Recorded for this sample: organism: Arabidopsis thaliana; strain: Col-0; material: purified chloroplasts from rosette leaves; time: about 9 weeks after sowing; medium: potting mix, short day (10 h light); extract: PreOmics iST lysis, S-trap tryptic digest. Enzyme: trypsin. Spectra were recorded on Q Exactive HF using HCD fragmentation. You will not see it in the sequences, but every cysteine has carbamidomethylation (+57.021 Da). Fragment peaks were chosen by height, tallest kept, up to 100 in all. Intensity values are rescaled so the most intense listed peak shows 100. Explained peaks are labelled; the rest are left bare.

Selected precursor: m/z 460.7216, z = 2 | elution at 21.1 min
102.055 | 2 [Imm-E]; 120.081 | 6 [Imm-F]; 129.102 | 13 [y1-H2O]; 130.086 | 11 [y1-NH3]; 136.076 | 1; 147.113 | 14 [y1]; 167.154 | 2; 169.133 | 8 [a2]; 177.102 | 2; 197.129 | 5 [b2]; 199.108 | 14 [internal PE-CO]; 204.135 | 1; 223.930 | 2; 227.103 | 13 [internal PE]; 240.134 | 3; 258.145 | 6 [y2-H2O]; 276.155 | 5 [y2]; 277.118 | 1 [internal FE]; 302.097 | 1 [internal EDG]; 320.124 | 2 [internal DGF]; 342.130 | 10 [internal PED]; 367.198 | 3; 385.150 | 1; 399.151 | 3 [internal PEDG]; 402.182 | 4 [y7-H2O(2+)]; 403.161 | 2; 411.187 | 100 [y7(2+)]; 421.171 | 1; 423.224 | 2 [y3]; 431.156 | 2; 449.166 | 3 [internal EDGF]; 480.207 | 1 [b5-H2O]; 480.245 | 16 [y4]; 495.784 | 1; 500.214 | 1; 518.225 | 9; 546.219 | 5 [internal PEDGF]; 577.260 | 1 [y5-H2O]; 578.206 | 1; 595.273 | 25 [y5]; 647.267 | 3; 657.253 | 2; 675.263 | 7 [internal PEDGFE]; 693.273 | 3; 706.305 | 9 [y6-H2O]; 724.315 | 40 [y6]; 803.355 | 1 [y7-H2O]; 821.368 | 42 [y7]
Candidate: VPEDGFEK
Confidence in the match: confident
Runners-up: none in contention
Modified residues: none | Formula: C41H61N9O15 | Precursor error: -0.1 ppm | Cleavages seen: 7 of 7 | Neutral mass: 919.429 Da | Residues whose order the peaks leave open: none